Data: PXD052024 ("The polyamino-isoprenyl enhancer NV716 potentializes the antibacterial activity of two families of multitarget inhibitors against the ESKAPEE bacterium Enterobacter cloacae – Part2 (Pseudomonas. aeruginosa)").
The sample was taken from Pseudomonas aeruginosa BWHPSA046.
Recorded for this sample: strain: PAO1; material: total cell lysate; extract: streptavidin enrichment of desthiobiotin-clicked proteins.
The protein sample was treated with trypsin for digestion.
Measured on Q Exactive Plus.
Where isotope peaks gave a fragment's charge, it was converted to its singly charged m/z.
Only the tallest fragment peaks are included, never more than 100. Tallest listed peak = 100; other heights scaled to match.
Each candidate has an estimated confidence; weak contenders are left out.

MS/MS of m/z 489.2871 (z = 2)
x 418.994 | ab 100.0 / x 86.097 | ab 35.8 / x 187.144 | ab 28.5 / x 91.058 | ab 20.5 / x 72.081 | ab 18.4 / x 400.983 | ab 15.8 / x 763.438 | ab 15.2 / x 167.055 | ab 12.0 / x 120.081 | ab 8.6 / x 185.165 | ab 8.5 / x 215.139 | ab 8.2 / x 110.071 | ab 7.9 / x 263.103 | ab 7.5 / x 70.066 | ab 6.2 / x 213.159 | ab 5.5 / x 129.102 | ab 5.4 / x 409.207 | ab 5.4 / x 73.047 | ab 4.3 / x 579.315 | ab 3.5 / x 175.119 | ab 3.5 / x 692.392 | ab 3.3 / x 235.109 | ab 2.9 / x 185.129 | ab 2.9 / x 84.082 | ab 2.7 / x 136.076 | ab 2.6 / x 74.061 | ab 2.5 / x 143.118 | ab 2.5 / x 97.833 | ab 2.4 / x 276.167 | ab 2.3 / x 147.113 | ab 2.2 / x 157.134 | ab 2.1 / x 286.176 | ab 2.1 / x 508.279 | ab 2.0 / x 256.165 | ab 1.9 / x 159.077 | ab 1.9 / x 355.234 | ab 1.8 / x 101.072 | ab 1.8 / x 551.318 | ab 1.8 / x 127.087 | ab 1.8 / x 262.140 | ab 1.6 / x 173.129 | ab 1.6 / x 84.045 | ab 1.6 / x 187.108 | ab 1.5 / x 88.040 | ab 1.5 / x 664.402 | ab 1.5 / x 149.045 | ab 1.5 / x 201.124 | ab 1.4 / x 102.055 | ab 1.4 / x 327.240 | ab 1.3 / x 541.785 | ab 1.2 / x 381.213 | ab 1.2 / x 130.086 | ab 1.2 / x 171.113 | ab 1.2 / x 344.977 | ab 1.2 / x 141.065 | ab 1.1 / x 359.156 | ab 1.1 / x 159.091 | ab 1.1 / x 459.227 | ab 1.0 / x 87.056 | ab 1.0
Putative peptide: TLALAVFDK [99%]
Modifications: none
Precursor error: +0.3 ppm
Share of listed intensity explained: 39%
Backbone bonds with an ion: 7 of 8
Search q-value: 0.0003
Taxon: Pseudomonas aeruginosa
Order taken from the database: T1-L2
Identified fragments: imm. V (72.081), a_1 (74.061), imm. K-NH3 (84.082), imm. L/I (86.097), imm. D (88.040), imm. F (120.081), y_1-H2O (129.102), y_1-NH3 (130.086), y_1 (147.113), a_2 (187.144), b_2 (215.139), internal ALA (256.165), y_2 (262.140), b_3 (286.176), internal ALAV (355.234), y_3 (409.207), y_4 (508.279), y_5 (579.315), y_6 (692.392), y_7 (763.438)